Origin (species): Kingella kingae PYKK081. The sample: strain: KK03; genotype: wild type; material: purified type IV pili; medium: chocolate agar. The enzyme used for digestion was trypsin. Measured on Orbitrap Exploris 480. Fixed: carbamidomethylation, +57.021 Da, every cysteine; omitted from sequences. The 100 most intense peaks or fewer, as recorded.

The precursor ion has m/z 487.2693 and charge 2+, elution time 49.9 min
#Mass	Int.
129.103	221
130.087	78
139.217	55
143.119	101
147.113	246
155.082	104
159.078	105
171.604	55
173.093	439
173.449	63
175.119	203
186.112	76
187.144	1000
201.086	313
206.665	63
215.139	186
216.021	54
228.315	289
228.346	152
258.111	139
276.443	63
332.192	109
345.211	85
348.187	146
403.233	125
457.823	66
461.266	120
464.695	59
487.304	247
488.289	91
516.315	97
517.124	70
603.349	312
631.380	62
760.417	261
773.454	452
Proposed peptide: AEGLSLAGGAK
Certainty: 99%
Formula: C41H72N12O15; Explained intensity: 40%; Protein: PilA2 (pilA2, B6SE74); Position in protein: 41-51; Protein's organism: Kingella kingae; Measured neutral mass: 972.524 Da; Residues whose order the peaks leave open: A1-E2, G8-A10
Fragment annotation:
129.103: y1-H2O
130.087: y1-NH3
147.113: y1
173.093: a2
201.086: b2
258.111: b3
332.192: y4
403.233: y5
516.315: y6
603.349: y7
773.454: y9